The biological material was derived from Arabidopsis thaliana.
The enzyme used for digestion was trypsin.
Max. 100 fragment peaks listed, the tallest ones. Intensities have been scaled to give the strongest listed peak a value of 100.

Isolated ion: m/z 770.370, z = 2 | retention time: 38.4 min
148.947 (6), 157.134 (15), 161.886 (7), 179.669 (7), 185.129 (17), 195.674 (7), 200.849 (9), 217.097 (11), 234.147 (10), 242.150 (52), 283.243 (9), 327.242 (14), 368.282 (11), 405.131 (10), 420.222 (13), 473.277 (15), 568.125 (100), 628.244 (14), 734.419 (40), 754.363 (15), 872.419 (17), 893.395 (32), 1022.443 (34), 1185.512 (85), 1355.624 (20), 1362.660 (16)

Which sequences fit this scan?
1. LAGLYESEQEWSK (99%)

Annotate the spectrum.
mz,ion
157.134,a2
185.129,b2
234.147,y2
242.150,b3
420.222,y3
893.395,y7
1022.443,y8
1185.512,y9
1355.624,y11